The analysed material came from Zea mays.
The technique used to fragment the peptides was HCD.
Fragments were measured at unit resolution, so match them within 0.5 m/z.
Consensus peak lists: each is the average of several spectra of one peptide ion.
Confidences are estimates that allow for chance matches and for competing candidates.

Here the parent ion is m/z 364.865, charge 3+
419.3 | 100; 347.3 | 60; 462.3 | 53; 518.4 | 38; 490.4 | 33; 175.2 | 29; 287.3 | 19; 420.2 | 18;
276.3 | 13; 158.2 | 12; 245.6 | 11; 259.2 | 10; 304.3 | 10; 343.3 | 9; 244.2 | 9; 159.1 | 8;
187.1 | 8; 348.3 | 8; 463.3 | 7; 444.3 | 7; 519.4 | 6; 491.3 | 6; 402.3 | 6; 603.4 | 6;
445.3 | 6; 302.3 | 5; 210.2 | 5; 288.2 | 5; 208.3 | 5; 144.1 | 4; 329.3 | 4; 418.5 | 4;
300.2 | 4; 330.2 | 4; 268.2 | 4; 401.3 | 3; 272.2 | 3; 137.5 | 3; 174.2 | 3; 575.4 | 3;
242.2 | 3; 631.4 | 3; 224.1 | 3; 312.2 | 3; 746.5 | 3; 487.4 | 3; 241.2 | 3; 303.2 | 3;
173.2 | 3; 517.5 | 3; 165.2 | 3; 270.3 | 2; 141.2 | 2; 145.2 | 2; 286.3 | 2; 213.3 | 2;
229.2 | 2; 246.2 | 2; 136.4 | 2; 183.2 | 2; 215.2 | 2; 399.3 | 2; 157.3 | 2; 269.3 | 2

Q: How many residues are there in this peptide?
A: 9 residues in total.

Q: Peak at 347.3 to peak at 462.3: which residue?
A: It works out to 115.0, which fits aspartate (D) (residue mass 115.0).

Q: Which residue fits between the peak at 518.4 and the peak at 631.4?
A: The spacing comes out at 113.0. That corresponds to leucine or isoleucine (L/I), residue mass 113.1.

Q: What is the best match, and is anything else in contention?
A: FRDVLDATR
Estimated confidence: 99%

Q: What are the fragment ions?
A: 175.2: y1, 276.3: y2, 347.3: y3, 462.3: y4, 575.4: y5, 304.3: b2, 419.3: b3, 518.4: b4, 631.4: b5, 746.5: b6, 157.3: y1-H2O, 158.2: y1-NH3, 259.2: y2-NH3, 286.3: b2-H2O, 287.3: b2-NH3, 401.3: b3-H2O, 402.3: b3-NH3, 420.2: b3 isotope, 463.3: y4 isotope, 519.4: b4 isotope

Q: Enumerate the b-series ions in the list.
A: b2, b3, b4, b5 and b6.

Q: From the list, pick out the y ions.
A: y1, y2, y3, y4 and y5.

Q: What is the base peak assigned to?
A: The ion observed at m/z 419.3 is b3. It represents the first 3 residues (FRD), charge 1+.